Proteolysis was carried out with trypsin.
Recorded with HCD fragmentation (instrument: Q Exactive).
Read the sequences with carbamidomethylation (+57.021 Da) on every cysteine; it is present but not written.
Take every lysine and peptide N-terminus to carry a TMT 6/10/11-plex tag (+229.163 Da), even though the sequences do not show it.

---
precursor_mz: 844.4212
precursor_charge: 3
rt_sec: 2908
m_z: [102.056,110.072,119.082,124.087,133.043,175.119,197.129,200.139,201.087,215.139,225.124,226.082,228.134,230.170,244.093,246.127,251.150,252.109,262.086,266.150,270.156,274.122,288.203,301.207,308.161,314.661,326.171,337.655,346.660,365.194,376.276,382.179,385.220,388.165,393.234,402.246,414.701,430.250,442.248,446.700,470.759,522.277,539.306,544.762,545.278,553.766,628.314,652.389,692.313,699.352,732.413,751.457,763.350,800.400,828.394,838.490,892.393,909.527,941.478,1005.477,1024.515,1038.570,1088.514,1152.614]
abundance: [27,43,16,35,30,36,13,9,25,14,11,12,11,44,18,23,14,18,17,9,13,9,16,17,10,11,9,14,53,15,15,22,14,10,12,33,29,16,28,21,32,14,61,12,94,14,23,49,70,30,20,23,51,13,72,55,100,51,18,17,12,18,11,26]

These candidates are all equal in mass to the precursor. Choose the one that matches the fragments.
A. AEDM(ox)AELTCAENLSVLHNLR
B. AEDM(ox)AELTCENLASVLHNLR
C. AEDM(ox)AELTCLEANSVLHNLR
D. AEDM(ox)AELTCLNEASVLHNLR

The peptide is AEDM(ox)AELTCLNEASVLHNLR (D).

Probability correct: 99%
What each peak is: 175.119: y1 +R, 288.203: y2 +L, 402.246: y3 +N, 539.306: y4 +H, 270.156: y4 2+, 652.389: y5 +L, 751.457: y6 +V, 838.490: y7 +S, 909.527: y8 +A, 1038.570: y9 +E, 1152.614: y10 +N, 301.207: b1 +A, 430.250: b2 +E, 545.278: b3 +D, 692.313: b4 +M(ox), 763.350: b5 +A, 892.393: b6 +E, 1005.477: b7 +L, 385.220: y3-NH3, 522.277: y4-NH3, 628.314: b4-CH4SO, 699.352: b5-CH4SO, 828.394: b6-CH4SO, 941.478: b7-CH4SO, 1088.514: b8-H2O, 197.129: int(LT-H2O), 200.139: int(LN-CO), 201.087: int(AE), 215.139: int(LT), 226.082: int(NE-H2O), 228.134: int(LN), 244.093: int(NE), 246.127: int(CL-CO), 251.150: int(LH), 252.109: int(HN), 262.086: int(TC), 274.122: int(CL), 365.194: int(LHN), 388.165: int(CLN), 102.056: imm(E), 110.072: imm(H), 133.043: imm(C(cam)), 230.170: cleaved tag